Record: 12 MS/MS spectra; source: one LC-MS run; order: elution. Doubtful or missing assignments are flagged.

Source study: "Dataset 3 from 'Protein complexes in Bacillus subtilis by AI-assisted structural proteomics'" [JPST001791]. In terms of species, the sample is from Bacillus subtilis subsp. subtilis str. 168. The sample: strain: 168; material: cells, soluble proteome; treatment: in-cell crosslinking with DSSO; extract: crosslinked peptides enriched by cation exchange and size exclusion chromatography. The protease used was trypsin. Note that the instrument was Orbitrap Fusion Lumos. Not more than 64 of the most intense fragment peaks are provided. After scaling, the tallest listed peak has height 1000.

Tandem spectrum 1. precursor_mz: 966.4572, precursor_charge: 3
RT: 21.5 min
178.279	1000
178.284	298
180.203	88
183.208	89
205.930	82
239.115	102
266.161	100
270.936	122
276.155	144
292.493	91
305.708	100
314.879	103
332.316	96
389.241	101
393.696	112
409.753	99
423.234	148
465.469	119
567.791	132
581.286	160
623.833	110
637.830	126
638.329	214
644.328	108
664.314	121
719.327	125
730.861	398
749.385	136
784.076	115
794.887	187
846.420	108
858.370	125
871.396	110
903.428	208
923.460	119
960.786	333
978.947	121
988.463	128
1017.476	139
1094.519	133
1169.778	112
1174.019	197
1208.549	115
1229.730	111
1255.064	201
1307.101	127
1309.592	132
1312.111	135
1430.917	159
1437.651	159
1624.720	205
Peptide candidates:
1. TAIHKQEDTHLADQTDTQDASAMIEK, highly likely, 90%
Marked peaks:
y2 276.16
y3 389.24
y7 749.39
y11 1208.55
y12 1309.59
y13 1437.65
y13 2+ 719.33
y21 2+ 1174.02
y23 3+ 871.40
b4 423.23
b8 923.46
b10 2+ 581.29
b11 2+ 637.83
b13 2+ 730.86
b14 2+ 794.89
b18 2+ 1017.48
b23 2+ 1255.06
y18-H2O 2+ 978.95
parent-NH3 3+ 960.79

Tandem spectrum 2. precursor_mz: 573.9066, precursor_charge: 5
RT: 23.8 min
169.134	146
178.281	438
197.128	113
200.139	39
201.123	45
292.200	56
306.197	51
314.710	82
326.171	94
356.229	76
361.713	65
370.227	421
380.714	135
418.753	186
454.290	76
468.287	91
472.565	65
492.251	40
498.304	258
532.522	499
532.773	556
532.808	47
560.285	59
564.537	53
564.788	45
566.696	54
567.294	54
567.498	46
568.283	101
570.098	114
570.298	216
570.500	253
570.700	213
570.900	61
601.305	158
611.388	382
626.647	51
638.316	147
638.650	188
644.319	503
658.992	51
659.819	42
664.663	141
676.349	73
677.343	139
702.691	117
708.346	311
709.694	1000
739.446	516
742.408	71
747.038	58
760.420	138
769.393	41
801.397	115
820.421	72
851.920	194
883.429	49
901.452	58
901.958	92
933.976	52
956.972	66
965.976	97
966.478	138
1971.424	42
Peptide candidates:
1. VREIIQPVEVTSVPHSHQHVEGM[Oxidation]IK, highly likely, 90%
Marked peaks:
y11 2+ 659.82
y12 2+ 708.35
y12 3+ 472.57
y14 2+ 801.40
y15 2+ 851.92
y15 3+ 568.28
y16 2+ 901.45
y16 3+ 601.31
y17 2+ 965.98
y17 3+ 644.32
y18 3+ 677.34
y19 3+ 709.69
b4 498.30
b5 611.39
b5 2+ 306.20
b6 739.45
b6 2+ 370.23
b7 2+ 418.75
b8 2+ 468.29
b9 2+ 532.81
y12-CH4SO 2+ 676.35
y14-CH4SO 2+ 769.39
y17-CH4SO 2+ 933.98
y17-H2O 2+ 956.97
b6-NH3 2+ 361.71
parent-NH3 5+ 570.50
int PV-CO 169.13
int PV 197.13
int VT 201.12
int PVE 326.17
parent-NH3 5+ M+1 570.70
parent-NH3 5+ M+2 570.90
y16 2+ M+1 901.96
y17 2+ M+1 966.48

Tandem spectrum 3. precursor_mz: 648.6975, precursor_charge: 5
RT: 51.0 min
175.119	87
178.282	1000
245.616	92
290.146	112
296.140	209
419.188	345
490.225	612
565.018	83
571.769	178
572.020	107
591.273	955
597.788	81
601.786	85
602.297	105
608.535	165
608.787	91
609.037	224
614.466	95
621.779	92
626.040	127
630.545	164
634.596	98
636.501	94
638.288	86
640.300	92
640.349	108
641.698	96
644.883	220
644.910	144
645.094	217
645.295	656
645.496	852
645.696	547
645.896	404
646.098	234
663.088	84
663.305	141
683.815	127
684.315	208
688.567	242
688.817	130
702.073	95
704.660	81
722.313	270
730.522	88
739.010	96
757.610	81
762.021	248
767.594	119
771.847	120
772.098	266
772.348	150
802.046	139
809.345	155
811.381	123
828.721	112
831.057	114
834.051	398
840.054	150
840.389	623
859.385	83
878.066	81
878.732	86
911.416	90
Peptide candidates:
1. GVM[+15.9949]VEHHALVNLC[+71.0371]FWHHDAFSMTAEDR, highly likely, 90%
Marked peaks:
y1 175.12
y2 290.15
y3 419.19
y4 490.23
y4 2+ 245.62
y5 591.27
y5 2+ 296.14
y6 722.31
y7 809.35
b11 2+ 602.30
b19 3+ 762.02
b21 3+ 840.05
b8-H2O 859.39
parent-H2O 5+ 645.09
parent-NH3 5+ 645.30
parent-NH3 5+ M+1 645.50
parent-NH3 5+ M+2 645.70
parent-NH3 5+ M+3 645.90

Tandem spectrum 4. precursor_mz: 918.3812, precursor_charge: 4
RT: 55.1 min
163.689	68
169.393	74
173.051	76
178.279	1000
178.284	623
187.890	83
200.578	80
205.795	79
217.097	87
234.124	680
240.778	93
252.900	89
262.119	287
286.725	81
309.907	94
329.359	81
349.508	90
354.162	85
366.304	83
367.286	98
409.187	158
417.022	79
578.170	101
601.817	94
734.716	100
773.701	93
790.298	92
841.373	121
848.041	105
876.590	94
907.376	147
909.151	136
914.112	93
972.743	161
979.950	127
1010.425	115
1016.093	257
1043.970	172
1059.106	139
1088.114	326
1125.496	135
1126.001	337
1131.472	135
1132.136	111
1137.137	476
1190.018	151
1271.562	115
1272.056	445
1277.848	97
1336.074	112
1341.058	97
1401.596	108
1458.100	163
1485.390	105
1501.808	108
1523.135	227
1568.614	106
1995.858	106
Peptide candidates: none found

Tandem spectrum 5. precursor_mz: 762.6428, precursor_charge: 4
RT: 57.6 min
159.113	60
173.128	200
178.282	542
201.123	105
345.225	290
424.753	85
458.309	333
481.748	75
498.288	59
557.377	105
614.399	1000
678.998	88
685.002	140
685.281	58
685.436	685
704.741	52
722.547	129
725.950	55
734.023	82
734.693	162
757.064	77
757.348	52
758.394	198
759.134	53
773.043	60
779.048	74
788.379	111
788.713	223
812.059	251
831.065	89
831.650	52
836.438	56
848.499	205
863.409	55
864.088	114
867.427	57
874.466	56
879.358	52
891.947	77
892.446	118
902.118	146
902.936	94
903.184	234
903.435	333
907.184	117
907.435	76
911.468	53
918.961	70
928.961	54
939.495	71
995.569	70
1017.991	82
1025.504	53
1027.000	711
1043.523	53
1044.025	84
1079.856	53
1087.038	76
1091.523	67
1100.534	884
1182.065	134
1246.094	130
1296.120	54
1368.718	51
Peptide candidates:
1. TMGIHHITAIVGHPQENTDFYAGVLGLR, highly likely, 90%
Marked peaks:
y3 345.23
y4 458.31
y5 557.38
y6 614.40
y7 685.44
y8 848.50
y8 2+ 424.75
y9 995.57
y9 2+ 498.29
b9 2+ 481.75
b13 1368.72
b17 2+ 918.96
b19 2+ 1027.00
b19 3+ 685.00
b20 2+ 1100.53
b20 3+ 734.02
b21 2+ 1182.07
b21 3+ 788.38
b22 3+ 812.06
b23 2+ 1246.09
b23 3+ 831.07
b24 3+ 864.09
b19-H2O 2+ 1017.99
b20-H2O 2+ 1091.52
parent-NH3 4+ 758.39
int PQENTD 685.28
b21 3+ M+1 788.71

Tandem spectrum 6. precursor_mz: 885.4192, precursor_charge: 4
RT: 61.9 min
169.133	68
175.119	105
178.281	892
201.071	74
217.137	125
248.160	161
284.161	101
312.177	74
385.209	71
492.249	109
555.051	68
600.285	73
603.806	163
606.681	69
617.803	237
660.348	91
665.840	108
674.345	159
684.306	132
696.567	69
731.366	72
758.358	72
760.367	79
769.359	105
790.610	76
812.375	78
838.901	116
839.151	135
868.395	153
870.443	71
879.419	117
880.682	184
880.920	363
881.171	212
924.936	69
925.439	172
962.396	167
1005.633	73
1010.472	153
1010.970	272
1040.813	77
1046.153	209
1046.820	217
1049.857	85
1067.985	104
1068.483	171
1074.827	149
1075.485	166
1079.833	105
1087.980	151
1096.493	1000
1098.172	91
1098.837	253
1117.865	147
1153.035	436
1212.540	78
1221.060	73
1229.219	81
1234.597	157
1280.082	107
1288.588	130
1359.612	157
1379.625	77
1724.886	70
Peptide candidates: no peptide assigned

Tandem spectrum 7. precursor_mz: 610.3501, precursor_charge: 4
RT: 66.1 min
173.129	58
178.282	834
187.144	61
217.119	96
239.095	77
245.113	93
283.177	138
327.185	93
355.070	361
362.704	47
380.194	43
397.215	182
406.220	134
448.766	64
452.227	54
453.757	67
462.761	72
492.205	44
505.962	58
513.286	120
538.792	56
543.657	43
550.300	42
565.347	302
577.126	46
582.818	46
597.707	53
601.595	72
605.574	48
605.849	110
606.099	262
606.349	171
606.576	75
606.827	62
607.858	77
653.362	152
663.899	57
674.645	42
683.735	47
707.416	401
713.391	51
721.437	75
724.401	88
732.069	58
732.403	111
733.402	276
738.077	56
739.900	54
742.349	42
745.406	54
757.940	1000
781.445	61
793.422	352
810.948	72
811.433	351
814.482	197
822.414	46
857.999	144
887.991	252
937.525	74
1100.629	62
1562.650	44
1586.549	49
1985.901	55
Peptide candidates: unknown

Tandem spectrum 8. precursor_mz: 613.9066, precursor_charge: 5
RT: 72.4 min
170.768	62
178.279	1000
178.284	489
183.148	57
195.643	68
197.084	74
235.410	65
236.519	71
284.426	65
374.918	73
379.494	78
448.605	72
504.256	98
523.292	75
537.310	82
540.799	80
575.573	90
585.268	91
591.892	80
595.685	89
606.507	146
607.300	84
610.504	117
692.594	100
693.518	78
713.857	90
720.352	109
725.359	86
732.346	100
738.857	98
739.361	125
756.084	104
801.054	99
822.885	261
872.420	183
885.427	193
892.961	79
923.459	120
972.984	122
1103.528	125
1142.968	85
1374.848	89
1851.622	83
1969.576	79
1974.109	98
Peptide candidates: none found

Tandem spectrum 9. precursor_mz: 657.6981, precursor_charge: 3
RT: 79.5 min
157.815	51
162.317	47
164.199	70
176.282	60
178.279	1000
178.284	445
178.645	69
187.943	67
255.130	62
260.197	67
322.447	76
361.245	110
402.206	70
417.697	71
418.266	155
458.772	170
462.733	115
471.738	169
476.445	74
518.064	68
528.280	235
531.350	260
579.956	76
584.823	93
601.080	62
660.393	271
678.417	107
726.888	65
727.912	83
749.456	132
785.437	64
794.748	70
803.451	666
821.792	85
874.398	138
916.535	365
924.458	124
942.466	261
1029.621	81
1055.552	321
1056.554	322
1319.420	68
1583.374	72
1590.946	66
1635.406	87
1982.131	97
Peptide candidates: none found

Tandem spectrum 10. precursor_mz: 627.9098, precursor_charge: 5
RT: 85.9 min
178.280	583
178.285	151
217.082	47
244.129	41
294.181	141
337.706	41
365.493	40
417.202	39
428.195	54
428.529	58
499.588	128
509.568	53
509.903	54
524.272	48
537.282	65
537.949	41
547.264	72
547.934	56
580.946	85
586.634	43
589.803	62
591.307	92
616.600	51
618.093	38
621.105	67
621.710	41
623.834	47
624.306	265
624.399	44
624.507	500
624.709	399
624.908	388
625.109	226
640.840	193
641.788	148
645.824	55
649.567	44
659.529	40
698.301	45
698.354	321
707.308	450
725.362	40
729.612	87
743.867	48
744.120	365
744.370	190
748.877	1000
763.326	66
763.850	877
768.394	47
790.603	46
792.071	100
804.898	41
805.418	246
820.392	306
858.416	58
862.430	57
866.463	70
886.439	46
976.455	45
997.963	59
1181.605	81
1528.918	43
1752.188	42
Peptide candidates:
1. YGSDKPDTRFDMLLTDVSDIVKDTEFK, highly likely, 90%
Marked peaks:
y2 294.18
y4 524.27
y7 866.46
y10 1181.61
y10 2+ 591.31
y11 2+ 640.84
y12 2+ 698.35
y13 2+ 748.88
y13 3+ 499.59
y14 2+ 805.42
y14 3+ 537.28
y22 3+ 862.43
b7 763.33
b11 2+ 641.79
b11 3+ 428.20
b12 2+ 707.31
b13 2+ 763.85
b13 3+ 509.57
b14 2+ 820.39
b14 3+ 547.26
b15 3+ 580.95
b12-H2O 2+ 698.30
parent-H2O 5+ 624.31
parent-NH3 5+ 624.51
int DT 217.08
int DK 244.13
b11 3+ M+1 428.53
b13 3+ M+1 509.90
parent-NH3 5+ M+1 624.71
parent-NH3 5+ M+2 624.91
parent-NH3 5+ M+3 625.11

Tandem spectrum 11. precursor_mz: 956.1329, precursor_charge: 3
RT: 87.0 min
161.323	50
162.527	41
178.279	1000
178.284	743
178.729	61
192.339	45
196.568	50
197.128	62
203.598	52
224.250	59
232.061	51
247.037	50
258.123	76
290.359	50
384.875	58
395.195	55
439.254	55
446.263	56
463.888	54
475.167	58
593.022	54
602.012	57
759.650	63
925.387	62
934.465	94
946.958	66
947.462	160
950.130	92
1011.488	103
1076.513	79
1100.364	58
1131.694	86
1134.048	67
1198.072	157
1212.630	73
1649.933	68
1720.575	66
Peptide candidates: not identified

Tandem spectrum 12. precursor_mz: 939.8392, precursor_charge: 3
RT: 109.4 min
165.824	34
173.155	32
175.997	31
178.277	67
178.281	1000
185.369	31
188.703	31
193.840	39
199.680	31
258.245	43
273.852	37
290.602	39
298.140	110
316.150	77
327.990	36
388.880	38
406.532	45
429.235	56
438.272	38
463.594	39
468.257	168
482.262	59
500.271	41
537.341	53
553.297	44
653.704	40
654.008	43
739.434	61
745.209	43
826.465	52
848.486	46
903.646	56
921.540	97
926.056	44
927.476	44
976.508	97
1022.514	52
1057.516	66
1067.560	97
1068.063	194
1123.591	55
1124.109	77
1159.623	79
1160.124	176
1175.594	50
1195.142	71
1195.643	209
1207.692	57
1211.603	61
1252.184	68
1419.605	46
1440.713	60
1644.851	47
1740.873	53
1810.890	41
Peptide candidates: unidentified